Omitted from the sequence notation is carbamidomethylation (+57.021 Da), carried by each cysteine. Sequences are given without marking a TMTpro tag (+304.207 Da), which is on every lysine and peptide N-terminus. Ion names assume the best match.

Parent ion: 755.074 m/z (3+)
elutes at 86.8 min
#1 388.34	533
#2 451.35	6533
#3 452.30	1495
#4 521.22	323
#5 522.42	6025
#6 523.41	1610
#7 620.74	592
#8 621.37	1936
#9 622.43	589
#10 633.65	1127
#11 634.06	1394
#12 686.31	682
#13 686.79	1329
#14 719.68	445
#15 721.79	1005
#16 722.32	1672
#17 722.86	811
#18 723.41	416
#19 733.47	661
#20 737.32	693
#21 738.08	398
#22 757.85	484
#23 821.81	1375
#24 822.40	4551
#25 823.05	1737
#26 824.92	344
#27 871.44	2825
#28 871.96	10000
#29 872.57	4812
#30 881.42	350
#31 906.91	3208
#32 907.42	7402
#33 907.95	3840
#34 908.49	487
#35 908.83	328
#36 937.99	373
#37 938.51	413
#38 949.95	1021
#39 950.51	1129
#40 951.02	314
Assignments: 451.35 = y1, 452.30 = y1 13C, 522.42 = y2, 523.41 = y2 13C, 621.37 = y3, 622.43 = y3 13C, 686.79 = b9^2+, 722.32 = b10^2+, 733.47 = y4-17, 822.40 = b12^2+, 871.44 = b13^2+ or a5, 881.42 = b5-18, 907.42 = b14^2+
Interpretation: SYESQIEVMAAEVAK
Est. probability: 90%
Mods: only the fixed ones
Chemical formula: C87[13C]14H165N19[15N]4O32S
Theoretical neutral mass: 2262.2063 Da
Cleavages seen: 5 of 14
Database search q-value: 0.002
Protein's organism: Homo sapiens
Neutral mass: 2262.200 Da

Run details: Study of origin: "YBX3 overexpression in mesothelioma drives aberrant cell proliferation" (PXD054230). Organism(s): Homo sapiens. The sample: material: cultured cells; mixed conditions: mesothelioma patient-derived cell lines 7T, 8T, 13T and healthy primary control cells. Protein digestion was performed with trypsin. Acquired on Orbitrap Fusion Lumos with CID. Low-resolution MS/MS; allow 0.5 m/z on fragment masses.